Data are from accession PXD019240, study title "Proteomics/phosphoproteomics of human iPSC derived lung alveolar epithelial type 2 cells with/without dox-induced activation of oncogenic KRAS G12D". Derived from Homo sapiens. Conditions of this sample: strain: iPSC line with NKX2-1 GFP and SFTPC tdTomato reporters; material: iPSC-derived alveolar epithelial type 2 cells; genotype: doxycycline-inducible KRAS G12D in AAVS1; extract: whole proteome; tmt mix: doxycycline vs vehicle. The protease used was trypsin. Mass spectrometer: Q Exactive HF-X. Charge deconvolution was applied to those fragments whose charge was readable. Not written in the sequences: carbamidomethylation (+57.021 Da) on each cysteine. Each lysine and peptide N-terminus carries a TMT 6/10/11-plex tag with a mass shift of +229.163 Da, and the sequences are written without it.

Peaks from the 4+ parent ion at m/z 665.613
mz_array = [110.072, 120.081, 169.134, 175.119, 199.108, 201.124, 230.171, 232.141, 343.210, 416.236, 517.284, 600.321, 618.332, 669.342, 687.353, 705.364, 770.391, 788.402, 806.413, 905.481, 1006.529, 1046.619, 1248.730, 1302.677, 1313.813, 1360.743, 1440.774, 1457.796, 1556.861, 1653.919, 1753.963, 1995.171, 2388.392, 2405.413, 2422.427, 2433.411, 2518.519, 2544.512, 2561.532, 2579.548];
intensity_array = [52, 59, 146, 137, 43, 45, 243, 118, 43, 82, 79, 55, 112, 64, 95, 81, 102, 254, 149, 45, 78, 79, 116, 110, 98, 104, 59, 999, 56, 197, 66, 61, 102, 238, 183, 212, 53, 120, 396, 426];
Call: ADTTSTVTPVPGQEKGSALEGR
How sure: 99%
Modifications: only the fixed ones | Molecular formula: C107[13C]8H193N29[15N]2O40 | Theoretical neutral mass: 2658.4230 Da | Share of listed intensity explained: 54% | Bonds covered: 13 of 21 | From protein: Histone-lysine N-methyltransferase EHMT1 (EHMT1, Q9H9B1) | Protein positions: 645-666 | Species: Homo sapiens | Observed mass: 2658.423 Da
Marked peaks:
1457.796	y12
788.402	b6-H2O
230.171	intact tag
1653.919	y14
806.413	b6
175.119	y1
232.141	y2
618.332	b4
1360.743	y11
687.353	b5-H2O
416.236	b2
705.364	b5
517.284	b3
1046.619	y8
1006.529	b8
1440.774	y12-NH3
1556.861	y13
600.321	b4-H2O
201.124	TV internal
905.481	b7
199.108	TP internal